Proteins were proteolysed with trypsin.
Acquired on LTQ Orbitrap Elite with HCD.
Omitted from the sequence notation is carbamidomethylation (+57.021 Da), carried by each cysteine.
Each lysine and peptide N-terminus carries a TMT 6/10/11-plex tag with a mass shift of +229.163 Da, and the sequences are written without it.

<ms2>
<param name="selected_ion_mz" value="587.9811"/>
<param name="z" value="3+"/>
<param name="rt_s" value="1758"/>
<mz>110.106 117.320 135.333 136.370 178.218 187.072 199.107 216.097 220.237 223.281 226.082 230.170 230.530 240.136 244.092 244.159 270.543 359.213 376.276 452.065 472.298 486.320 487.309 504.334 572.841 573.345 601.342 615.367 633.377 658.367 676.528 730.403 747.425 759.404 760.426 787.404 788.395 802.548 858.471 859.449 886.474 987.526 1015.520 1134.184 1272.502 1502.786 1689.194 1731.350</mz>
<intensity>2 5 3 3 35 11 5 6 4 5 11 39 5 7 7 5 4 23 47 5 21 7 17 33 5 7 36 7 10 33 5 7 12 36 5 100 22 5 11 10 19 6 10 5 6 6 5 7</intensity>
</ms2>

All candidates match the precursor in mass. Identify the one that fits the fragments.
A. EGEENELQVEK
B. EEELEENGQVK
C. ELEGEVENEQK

ELEGEVENEQK, listed as C. Matched ions (b and y): 2 for A, 2 for B and 11 for C.

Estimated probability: 99%
Ion assignments:
187.072	int(EG)
216.097	int(EN-CO)
226.082	int(EN-H2O)
230.170	tag ion
244.092	int(EN)
244.159	y2-NH3++
359.213	b1
376.276	y1
472.298	b2
487.309	y2-NH3
504.334	y2
573.345	a3
601.342	b3
615.367	y3-H2O
633.377	y3
658.367	b4
730.403	y4-NH3
747.425	y4
787.404	b5
886.474	b6
987.526	a7
1015.520	b7